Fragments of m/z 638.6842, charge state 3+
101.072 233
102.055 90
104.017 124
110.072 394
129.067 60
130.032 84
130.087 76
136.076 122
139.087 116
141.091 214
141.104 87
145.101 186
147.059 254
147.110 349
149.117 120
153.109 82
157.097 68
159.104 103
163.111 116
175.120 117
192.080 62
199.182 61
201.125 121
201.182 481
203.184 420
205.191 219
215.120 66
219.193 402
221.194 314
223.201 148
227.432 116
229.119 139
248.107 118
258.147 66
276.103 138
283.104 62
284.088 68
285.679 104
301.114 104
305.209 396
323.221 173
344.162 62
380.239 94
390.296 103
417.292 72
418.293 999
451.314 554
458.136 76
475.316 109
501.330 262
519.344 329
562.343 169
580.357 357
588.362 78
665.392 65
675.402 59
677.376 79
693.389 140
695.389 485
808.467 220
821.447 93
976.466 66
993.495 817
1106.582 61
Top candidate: (+304.21)-ITC(+71.04)QGDLLDEK(+304.21) - 0.90
Molecular formula: C68[13C]14H140N20[15N]2O27S; Calculated monoisotopic mass: 1913.0389 Da; Precursor mass error: -4.3 ppm; Explained intensity: 43%; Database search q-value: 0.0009; Observed mass: 1913.031 Da
What each peak is: b1 = 418.293, b6 = 993.495, y1 = 451.314, y3 = 695.389, y2 = 580.357, b2 = 519.344, b2-H2O = 501.330, Imm-Q = 101.072, y4 = 808.467, y2-H2O = 562.343, b3 = 693.389, int(QGD) = 301.114, a1 = 390.296, b4 = 821.447, Imm-E = 102.055, y3-H2O = 677.376, b6-NH3 = 976.466, a3 = 665.392, b7 = 1106.582

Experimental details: The biological source of the sample is Capra hircus. The sample: strain: Anhui white goat; material: ovary; itraq mix: prepubertal and pubertal ovaries. Digested with trypsin. Instrument used: Q Exactive HF.